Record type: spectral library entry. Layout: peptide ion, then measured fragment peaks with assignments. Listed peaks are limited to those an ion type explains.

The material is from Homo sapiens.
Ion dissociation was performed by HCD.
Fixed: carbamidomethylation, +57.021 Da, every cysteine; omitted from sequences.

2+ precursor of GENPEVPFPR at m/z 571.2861
102.055,10 "imm(E)"
120.081,8 "imm(F)"
159.076,28 "a(2)"
175.119,8 "y(1)"
187.071,32 "b(2)"
197.128,3 "int(VP)"
199.107,12 "int(PE-CO)"
212.103,9 "int(NP)"
226.081,5 "int(EN-H2O)"
227.102,37 "int(PE)"
244.092,4 "int(EN)"
255.145,15 "y(2)-NH3"
272.171,13 "y(2)"
284.088,4 "b(3)-NH3"
301.114,8 "b(3)"
326.170,14 "int(PEV)"
341.144,6 "int(ENP)"
412.224,5 "y(7)-H2O(2+)"
419.240,4 "y(3)"
421.230,14 "y(7)(2+)"
499.267,5 "y(4)-NH3"
510.181,5 "b(5)-NH3"
516.292,100 "y(4)"
615.359,38 "y(5)"
726.391,5 "y(6)-H2O"
744.402,16 "y(6)"
841.454,54 "y(7)"
955.497,7 "y(8)"
Assignment confidence: 99%

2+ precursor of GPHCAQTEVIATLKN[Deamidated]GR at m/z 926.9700
110.072,46 "imm(H)"
112.087,4 "imm(R-NH3)"
127.087,17 "a(2)"
133.043,4 "imm(C(cam))"
145.096,7 "int(AT-CO)"
155.081,11 "b(2)"
158.092,5 "y(1)-NH3"
173.092,4 "int(AT)"
175.119,12 "y(1)"
215.114,6 "y(2)-NH3"
232.141,100 "y(2)"
235.120,6 "int(PH)"
270.102,5 "int(HC-CO)"
274.130,44 "b(3)-H2O"
292.140,29 "b(3)"
298.097,19 "int(HC)"
330.139,5 "y(3)-NH3"
347.167,53 "y(3)"
424.175,7 "a(4)"
452.170,12 "b(4)"
475.264,7 "y(4)"
495.214,5 "a(5)"
497.195,4 "int(HCAQ)"
523.207,9 "b(5)"
588.345,5 "y(5)"
651.264,9 "b(6)"
689.395,7 "y(6)"
752.313,5 "b(7)"
760.429,11 "y(7)"
849.931,9 "y(15)(2+)"
873.516,12 "y(8)"
881.353,6 "b(8)"
972.583,13 "y(9)"
980.426,9 "b(9)"
1093.516,8 "b(10)"
1101.636,8 "y(10)"
1202.676,16 "y(11)"
1313.694,4 "y(12)-NH3"
1330.722,9 "y(12)"
1401.773,16 "y(13)"
1561.795,10 "y(14)"
Assignment confidence: 99%